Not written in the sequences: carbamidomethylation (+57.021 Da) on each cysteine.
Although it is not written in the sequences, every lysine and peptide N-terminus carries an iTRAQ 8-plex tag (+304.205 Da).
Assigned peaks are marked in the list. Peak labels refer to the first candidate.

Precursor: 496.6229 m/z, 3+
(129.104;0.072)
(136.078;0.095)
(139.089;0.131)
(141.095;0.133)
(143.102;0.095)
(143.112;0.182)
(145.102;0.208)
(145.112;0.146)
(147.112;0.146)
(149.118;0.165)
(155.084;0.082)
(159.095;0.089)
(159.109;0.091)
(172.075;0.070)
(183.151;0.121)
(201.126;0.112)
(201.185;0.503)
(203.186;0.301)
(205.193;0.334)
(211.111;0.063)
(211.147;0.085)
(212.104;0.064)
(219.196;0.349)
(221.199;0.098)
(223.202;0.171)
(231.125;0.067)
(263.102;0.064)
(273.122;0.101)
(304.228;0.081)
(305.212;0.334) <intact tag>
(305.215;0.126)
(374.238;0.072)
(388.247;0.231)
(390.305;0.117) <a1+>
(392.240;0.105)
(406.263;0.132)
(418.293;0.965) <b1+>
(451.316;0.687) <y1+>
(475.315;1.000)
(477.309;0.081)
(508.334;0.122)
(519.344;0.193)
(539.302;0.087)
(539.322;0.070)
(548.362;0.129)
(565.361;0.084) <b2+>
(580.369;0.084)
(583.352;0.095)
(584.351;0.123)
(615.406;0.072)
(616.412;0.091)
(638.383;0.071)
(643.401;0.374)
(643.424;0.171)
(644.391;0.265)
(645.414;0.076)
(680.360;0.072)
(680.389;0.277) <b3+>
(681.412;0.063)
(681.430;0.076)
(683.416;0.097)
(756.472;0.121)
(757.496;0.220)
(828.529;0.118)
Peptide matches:
* LFDLDEK (firm, 98%)
Mods: only the fixed ones
Formula: C54[13C]14H110N14[15N]2O20
Calculated mass: 1486.8493 Da
Error: -1.6 ppm
Matched intensity: 22%
Bond coverage: 4 of 6
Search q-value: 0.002
From protein: Serum amyloid A like 1 (SAAL1, A0ABI7XI49)

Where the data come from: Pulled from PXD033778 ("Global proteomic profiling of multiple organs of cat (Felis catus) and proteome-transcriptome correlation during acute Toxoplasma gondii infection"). The material is from Felis catus. Recorded for this sample: time: 7 days post-infection. The digestion used trypsin. Measurements were performed with TripleTOF 5600 as the instrument.